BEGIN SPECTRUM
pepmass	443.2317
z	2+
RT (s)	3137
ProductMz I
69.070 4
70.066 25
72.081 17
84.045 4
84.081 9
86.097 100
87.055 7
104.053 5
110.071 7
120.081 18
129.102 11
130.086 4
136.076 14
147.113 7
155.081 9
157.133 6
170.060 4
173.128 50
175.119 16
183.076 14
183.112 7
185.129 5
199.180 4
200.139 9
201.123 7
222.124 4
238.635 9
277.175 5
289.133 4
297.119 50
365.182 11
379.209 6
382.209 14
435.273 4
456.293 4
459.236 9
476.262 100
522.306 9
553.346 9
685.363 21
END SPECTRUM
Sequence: [-17.0265]-QANIPGFR 95%
Mods: cyclisation to pyroglutamate on the N-terminus
Elemental formula: C40H60N12O11
Precursor mass error: -1.8 ppm
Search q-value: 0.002
Measured neutral mass: 884.449 Da
Order not fixed by the main ion series: Q1-A2, G6-F7
Annotation: y(1) +R (175.119), y(3) +GF (379.209), y(4) +P (476.262), y(4)++ (238.635), b(2) +[-17.0265]-QA (183.076), b(3) +N (297.119), y(4)-NH3 (459.236), a(1) (84.045), a(2) (155.081), internal NIPG (382.209), P immonium (70.066), L/I immonium (86.097), N immonium (87.055), F immonium (120.081)

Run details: The sample was prepared from Maribacter sp. MAR_2009_72. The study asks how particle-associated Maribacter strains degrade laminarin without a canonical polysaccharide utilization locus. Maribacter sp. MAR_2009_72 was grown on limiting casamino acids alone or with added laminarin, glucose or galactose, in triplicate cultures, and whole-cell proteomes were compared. Sample conditions: strain: MAR_2009_72 (DSM 29384); material: cells; medium: HaHa_100V with 0.3 g/L casamino acids; treatment: galactose; dose: 2 g/L; time: harvest at OD600 0.25. The peptides come from proteins digested with trypsin. Fragmentation: HCD; instrument: Q Exactive HF.